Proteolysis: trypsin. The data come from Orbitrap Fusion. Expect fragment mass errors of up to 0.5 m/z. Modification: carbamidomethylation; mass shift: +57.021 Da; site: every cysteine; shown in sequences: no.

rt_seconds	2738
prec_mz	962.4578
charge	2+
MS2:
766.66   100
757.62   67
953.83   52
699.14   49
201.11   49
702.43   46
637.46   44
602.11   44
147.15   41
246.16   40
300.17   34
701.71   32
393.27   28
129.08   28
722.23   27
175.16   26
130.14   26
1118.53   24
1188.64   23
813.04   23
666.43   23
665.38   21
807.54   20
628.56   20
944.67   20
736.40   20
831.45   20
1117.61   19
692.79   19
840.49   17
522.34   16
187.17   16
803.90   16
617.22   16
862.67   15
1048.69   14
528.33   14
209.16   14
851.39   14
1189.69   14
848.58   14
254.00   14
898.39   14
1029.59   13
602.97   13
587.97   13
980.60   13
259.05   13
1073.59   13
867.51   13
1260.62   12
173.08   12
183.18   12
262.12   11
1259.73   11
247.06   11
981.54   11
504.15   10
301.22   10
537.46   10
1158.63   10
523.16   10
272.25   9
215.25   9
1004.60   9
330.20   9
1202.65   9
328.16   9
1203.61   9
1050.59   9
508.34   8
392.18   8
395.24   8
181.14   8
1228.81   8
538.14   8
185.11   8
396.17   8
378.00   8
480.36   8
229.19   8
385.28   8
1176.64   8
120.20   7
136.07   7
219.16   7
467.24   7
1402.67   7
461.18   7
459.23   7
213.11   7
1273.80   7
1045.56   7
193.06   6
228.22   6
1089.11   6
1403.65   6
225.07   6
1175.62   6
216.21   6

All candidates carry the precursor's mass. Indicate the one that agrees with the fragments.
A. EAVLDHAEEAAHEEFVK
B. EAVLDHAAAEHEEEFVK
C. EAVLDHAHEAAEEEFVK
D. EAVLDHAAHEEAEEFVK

D
Matching b and y ions: 20 for A, 23 for B, 23 for C and 30 for D.

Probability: 99%
Ions assigned: y1 147.15, y2 246.16, y3 393.27, y4 522.34, y7 851.39, y8 980.60, y9 1117.61, y10 1188.64, y11 1259.73, y12++ 699.14, y14++ 813.04, y15++ 862.67, b2 201.11, b3 300.17, b5 528.33, b6 665.38, b7 736.40, b8 807.54, b10 1073.59, b10++ 537.46, b11 1202.65, b11++ 602.11, b12 1273.80, b12++ 637.46, b13 1402.67, b13++ 701.71, b14++ 766.66, y1-H2O 129.08, y2-H2O 228.22, y2-NH3 229.19, b2-H2O 183.18, b4-H2O 395.24, a2 173.08, a3 272.25, a4 385.28, a10 1045.56, precursor-H2O++ 953.83, F immonium 120.20, y10 isotope 1189.69, b13 isotope 1403.65